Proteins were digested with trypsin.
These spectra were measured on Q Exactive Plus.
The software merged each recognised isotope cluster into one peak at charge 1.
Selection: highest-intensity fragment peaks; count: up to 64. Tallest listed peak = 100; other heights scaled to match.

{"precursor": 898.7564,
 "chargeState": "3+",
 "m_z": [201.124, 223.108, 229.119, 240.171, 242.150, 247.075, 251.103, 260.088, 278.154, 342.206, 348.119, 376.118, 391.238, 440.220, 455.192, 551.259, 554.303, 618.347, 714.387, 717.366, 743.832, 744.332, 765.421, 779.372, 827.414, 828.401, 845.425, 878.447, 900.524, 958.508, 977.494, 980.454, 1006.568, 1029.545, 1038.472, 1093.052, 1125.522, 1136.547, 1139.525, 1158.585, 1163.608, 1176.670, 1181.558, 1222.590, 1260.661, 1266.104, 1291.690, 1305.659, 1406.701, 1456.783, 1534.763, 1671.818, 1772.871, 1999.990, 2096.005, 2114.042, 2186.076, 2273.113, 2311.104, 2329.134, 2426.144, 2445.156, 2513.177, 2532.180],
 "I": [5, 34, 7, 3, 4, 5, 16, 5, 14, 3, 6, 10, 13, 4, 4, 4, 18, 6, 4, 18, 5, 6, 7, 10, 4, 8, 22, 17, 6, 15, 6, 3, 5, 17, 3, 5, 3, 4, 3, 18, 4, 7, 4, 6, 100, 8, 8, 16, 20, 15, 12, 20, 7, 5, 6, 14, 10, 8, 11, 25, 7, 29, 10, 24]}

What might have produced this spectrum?
YSDGSANNLTHQTFEAIQYYLMK
ID confidence: 0.99
Runners-up: -

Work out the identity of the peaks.
  223.108 a2
  242.150 internal IQ
  251.103 b2
  260.088 internal SDG
  278.154 y2
  348.119 b3-H2O
  391.238 y3
  440.220 internal YYL
  455.192 internal QYY
  554.303 y4
  717.366 y5
  827.414 y13-H2O²⁺
  828.401 y6-NH3
  845.425 y6
  958.508 y7
  980.454 b18-H2O²⁺
  1029.545 y8
  1093.052 y18²⁺
  1158.585 y9
  1222.590 y21²⁺
  1266.104 y22²⁺
  1305.659 y10
  1406.701 y11
  1534.763 y12
  1671.818 y13
  1772.871 y14
  1999.990 y16
  2114.042 y17
  2311.104 y20-H2O
  2329.134 y20
  2426.144 y21-H2O
  2513.177 y22-H2O